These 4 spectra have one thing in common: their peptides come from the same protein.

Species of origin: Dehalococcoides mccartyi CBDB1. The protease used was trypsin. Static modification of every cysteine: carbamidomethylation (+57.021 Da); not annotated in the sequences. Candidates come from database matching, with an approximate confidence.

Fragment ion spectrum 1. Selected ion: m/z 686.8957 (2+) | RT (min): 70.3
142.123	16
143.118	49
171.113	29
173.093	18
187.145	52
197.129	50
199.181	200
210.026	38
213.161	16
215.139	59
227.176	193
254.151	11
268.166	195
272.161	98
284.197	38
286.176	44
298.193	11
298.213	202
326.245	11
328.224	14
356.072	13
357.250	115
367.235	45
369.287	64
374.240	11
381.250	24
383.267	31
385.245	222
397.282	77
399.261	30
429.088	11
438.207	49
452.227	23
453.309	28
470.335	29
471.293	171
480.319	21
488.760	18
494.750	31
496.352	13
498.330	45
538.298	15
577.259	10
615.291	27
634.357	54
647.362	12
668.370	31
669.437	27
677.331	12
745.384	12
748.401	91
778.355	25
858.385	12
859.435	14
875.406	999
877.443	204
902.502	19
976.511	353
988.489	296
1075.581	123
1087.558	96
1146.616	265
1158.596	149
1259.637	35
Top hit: LLAVVENYPNLK
ID confidence: 0.99
Lower-ranked matches: none close
Assignments: 199.181 a2+; 227.176 b2+; 284.197 int(LAV); 298.213 b3+; 369.287 a4+; 374.240 y3+; 383.267 int(LAVV); 397.282 b4+; 471.293 y4+; 488.760 y8++; 496.352 b5+; 538.298 y9++; 634.357 y5+; 748.401 y6+; 859.435 y7-H2O+; 877.443 y7+; 902.502 b8+; 976.511 y8+; 1075.581 y9+; 1146.616 y10+
Probable co-eluting peptide: ITAVLPYYGYGR [z=2] - 215.139 b2+; 286.176 b3+; 385.245 b4+; 452.227 y4+; 498.330 b5+; 615.291 y5+; 778.355 y6+; 875.406 y7+; 988.489 y8+; 1087.558 y9+; 1158.596 y10+; 1259.637 y11+

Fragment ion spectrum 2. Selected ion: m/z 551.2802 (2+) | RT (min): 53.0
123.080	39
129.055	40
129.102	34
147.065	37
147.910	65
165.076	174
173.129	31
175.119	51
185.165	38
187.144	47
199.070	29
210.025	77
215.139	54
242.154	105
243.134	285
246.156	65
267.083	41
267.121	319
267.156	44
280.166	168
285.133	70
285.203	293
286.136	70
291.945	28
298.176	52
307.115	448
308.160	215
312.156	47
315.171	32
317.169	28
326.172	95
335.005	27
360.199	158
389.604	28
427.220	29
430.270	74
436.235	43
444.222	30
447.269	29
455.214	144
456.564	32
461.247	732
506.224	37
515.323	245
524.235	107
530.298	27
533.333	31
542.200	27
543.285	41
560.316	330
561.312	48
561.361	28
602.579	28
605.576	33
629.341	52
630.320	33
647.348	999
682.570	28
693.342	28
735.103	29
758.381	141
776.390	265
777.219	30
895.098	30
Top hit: (-17.03)-QTLESVTNAR
ID confidence: 0.99
Lower-ranked matches: none close
Assignments: 175.119 y1+; 187.144 int(TL-CO); 215.139 int(TL); 243.134 int(LE); 246.156 y2+; 298.176 a3+; 308.160 b3-H2O+; 315.171 y6-H2O++; 326.172 b3+; 360.199 y3+; 427.220 a4+; 436.235 y8-H2O++; 444.222 y4-NH3+; 455.214 b4+; 461.247 y4+; 524.235 b5-H2O+; 543.285 y5-NH3+; 560.316 y5+; 629.341 y6-H2O+; 630.320 y6-NH3+; 647.348 y6+; 758.381 y7-H2O+; 776.390 y7+

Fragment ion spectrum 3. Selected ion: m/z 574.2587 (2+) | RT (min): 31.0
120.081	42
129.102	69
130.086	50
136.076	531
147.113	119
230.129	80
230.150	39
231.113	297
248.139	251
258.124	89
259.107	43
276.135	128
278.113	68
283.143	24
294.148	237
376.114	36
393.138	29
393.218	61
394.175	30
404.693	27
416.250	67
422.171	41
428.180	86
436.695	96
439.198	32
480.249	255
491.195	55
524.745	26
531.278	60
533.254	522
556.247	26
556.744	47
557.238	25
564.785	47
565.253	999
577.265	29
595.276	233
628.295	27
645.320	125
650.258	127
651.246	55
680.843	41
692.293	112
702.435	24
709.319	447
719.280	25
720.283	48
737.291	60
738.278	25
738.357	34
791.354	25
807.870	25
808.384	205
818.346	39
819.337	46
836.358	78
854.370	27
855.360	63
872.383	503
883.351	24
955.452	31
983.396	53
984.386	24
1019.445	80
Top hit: QFYNDSVM(+15.99)K
ID confidence: 0.99
Lower-ranked matches: none close
Assignments: 120.081 immonium F; 129.102 y1-H2O+; 130.086 y1-NH3+; 136.076 immonium Y; 147.113 y1+; 230.150 y2-CH4SO+; 248.139 a2+; 258.124 b2-H2O+; 259.107 b2-NH3+; 276.135 b2+; 278.113 int(YN); 294.148 y2+; 393.138 int(YND); 393.218 y3+; 404.693 y7-CH4SO++; 416.250 y4-CH4SO+; 422.171 b3-NH3+; 428.180 y7-NH3++; 436.695 y7++; 439.198 b3+; 480.249 y4+; 531.278 y5-CH4SO+; 565.253 precursor-H2O++; 577.265 y5-H2O+; 595.276 y5+; 645.320 y6-CH4SO+; 650.258 b5-H2O+; 651.246 b5-NH3+; 692.293 y6-NH3+; 709.319 y6+; 737.291 b6-H2O+; 738.278 b6-NH3+; 808.384 y7-CH4SO+; 836.358 b7-H2O+; 854.370 b7+; 855.360 y7-NH3+; 872.383 y7+; 955.452 y8-CH4SO+; 983.396 b8-H2O+; 984.386 b8-NH3+; 1019.445 y8+

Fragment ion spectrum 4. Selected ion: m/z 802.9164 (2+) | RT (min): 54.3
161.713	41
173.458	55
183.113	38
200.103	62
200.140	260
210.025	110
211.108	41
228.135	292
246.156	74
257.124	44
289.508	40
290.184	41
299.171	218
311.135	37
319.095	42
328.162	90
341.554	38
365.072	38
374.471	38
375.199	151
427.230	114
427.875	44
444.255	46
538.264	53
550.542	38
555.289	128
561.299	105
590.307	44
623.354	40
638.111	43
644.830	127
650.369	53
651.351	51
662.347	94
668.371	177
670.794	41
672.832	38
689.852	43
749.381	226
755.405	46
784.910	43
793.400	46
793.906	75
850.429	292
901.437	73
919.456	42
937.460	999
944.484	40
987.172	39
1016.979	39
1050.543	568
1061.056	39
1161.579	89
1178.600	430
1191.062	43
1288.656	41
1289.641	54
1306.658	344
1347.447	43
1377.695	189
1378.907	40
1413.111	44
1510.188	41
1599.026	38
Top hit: NLAQQLSTSTSVEAR
ID confidence: 0.99
Lower-ranked matches: none close
Assignments: 200.103 int(AQ); 200.140 a2+; 211.108 b2-NH3+; 228.135 b2+; 246.156 y2+; 257.124 int(QQ); 299.171 b3+; 328.162 int(AQQ); 375.199 y3+; 427.230 b4+; 538.264 b5-NH3+; 555.289 b5+; 561.299 y5+; 644.830 y12-H2O++; 650.369 b6-H2O+; 651.351 b6-NH3+; 662.347 y6+; 668.371 b6+; 749.381 y7+; 755.405 b7+; 793.906 precursor-H2O++; 850.429 y8+; 919.456 y9-H2O+; 937.460 y9+; 1050.543 y10+; 1161.579 y11-NH3+; 1178.600 y11+; 1288.656 y12-H2O+; 1289.641 y12-NH3+; 1306.658 y12+; 1377.695 y13+

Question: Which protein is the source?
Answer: LemA family protein (cbdbA1675, A0A916NW95).

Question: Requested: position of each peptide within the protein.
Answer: QTLESVTNAR (67-76), NLAQQLSTSTSVEAR (77-91), LLAVVENYPNLK (105-116), QFYNDSVMK (140-148).

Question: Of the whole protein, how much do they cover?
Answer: 46 of 188 amino acid residues (24%).